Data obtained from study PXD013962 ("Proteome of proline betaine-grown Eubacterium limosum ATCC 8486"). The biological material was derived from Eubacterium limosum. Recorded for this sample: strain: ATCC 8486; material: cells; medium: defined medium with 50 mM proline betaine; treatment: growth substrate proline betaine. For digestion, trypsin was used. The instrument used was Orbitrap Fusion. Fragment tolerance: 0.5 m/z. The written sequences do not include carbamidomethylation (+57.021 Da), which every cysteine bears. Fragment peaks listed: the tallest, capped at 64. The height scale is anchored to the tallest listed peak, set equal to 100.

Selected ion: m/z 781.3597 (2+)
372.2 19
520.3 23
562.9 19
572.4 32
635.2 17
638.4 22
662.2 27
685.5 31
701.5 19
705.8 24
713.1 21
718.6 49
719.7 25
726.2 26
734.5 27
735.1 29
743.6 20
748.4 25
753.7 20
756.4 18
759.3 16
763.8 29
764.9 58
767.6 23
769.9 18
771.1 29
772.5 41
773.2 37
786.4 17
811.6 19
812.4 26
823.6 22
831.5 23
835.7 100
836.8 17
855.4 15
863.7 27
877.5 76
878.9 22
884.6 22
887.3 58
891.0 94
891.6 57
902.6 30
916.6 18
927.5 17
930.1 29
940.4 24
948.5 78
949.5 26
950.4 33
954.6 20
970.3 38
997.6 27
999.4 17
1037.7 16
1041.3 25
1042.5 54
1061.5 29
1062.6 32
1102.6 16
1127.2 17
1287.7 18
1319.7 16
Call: IEEEIAELDDEEK
Certainty: 0.99
Chemical formula: C65H104N14O30
Theoretical neutral mass: 1560.7043 Da
Share of listed intensity explained: 23%
Cleavages seen: 8 of 12
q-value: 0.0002
Source protein: Ribosome-binding ATPase YchF (ychF, A0AAC9W4F8)
Measured neutral mass: 1560.705 Da
Order not fixed by the main ion series: I1-E2, D10-K13
Peak assignments: 520.3 -> y4, 635.2 -> y5, 748.4 -> y6, 877.5 -> y7, 948.5 -> y8, 1061.5 -> y9, 1319.7 -> y11, 372.2 -> b3, 685.5 -> b6, 927.5 -> b8, 1042.5 -> b9, 772.5 -> precursor-H2O++, 949.5 -> y8 M+1